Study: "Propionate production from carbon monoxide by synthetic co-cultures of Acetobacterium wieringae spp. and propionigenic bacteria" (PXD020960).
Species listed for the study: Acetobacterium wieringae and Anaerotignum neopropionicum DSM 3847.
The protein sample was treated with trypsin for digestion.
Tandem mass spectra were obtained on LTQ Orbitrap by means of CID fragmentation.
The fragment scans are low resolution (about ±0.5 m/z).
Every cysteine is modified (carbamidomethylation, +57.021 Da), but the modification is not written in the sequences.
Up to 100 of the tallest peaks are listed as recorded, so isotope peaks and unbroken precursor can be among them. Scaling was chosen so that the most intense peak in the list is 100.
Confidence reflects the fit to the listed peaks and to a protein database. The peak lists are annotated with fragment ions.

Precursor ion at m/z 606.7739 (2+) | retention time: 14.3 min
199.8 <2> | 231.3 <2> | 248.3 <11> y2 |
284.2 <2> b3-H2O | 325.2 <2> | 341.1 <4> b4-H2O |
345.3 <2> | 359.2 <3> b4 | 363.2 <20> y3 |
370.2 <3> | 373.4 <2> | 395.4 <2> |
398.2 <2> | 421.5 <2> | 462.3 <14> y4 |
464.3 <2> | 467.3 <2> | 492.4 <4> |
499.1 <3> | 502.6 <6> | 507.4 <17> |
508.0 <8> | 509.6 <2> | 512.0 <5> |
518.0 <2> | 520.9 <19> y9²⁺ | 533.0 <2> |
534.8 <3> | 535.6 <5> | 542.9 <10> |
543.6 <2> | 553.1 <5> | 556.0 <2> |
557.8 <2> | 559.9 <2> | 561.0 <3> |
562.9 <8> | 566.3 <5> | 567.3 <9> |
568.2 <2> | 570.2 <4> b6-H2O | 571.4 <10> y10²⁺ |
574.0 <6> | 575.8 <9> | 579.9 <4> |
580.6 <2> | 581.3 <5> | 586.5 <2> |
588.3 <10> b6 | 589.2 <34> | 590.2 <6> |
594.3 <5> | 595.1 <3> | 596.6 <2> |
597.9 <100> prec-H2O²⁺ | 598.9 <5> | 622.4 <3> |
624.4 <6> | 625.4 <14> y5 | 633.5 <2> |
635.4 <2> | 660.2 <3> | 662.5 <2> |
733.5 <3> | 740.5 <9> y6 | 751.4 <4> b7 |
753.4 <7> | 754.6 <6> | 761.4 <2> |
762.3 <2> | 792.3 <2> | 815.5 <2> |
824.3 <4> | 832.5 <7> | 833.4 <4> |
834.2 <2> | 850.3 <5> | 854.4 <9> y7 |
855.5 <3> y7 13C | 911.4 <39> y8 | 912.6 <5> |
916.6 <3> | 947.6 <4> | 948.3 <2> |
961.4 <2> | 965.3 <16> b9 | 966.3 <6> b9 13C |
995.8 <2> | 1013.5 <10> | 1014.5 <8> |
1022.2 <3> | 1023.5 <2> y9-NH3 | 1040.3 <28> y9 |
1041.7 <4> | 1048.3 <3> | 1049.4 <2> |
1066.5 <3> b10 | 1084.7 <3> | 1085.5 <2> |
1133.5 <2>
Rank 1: ATEGNDYVDTK
Posterior probability: 0.99
Modified residues: none
Molecular formula: C50H77N13O22
Calculated mass: 1211.5306 Da
Share of listed intensity explained: 50%
Bonds covered: 10 of 10
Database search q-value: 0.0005
Protein's organism: Acetobacterium wieringae
Order taken from the database: none